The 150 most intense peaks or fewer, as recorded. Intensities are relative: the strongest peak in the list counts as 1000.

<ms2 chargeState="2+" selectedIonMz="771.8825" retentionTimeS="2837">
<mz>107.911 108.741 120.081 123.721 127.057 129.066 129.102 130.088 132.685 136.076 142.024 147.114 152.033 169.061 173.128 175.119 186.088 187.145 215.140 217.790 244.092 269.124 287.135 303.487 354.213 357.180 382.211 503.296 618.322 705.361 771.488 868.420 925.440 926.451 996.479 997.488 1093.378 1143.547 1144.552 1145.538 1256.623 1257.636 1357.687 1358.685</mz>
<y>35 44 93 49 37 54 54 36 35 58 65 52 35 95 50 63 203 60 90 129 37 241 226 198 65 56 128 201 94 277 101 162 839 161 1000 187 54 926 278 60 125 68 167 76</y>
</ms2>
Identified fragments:
175.119  y1+ +R
503.296  y4+ +NTI
705.361  y6+ +SD
868.420  y7+ +Y
996.479  y9+ +AG
1143.547  y10+ +F
1256.623  y11+ +L
1357.687  y12+ +T
186.088  b2+ +GQ
287.135  b3+ +T
618.322  b6+ +LFA
925.440  b9+ +GYS
169.061  b2-NH3+
269.124  b3-H2O+
382.211  b4-H2O+
129.066  internal AG
187.145  internal TL-CO
215.140  internal TL
120.081  immonium F
136.076  immonium Y
926.451  b9+ 13C
997.488  y9+ 13C
1144.552  y10+ 13C
1257.636  y11+ 13C
1358.685  y12+ 13C
Top hit: GQTLFAGYSDNTIR
Probability correct: 99%
Modifications: none; Chemical formula: C67H103N19O23; Precursor mass error: +2.0 ppm; Bonds covered: 10 of 13; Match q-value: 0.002; Protein match: Small ribosomal subunit protein RACK1 (Rack1, O18640); Location: 296-309; Organism: Drosophila melanogaster; Observed mass: 1541.750 Da; Peptide ends: one end was not made by the enzyme; Order taken from the database: G1-Q2, N11-I13

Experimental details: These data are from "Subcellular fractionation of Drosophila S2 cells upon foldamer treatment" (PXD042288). Organism of origin: Drosophila melanogaster. enzyme=trypsin. Instrument used: Q Exactive HF. Fragmentation used: HCD.